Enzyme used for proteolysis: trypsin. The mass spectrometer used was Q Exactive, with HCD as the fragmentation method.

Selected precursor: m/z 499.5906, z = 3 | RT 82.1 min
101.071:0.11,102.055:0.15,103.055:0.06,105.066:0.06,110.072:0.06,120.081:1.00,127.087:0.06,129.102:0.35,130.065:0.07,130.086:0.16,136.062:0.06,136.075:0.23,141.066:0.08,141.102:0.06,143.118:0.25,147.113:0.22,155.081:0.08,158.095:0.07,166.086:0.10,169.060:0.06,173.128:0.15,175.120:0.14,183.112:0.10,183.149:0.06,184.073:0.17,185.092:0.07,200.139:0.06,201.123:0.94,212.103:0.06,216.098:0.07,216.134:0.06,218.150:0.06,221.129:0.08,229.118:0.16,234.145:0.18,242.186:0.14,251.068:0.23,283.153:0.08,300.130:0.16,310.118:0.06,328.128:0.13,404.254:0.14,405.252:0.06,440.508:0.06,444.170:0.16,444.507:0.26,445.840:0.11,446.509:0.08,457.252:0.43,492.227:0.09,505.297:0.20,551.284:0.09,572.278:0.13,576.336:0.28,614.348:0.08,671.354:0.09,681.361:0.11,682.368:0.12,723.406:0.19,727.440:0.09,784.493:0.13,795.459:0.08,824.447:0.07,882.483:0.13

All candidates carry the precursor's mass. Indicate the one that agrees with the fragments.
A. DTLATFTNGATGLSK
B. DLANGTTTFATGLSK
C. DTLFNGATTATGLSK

Choose B, DLANGTTTFATGLSK.

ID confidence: 99%
Fragment ions:
147.113 y1 +K
234.145 y2 +S
404.254 y4 +GL
505.297 y5 +T
576.336 y6 +A
723.406 y7 +F
824.447 y8 +T
229.118 b2 +DL
129.102 y1-H2O
130.086 y1-NH3
216.134 y2-H2O
682.368 y14-H2O²⁺
201.123 a2
120.081 F immonium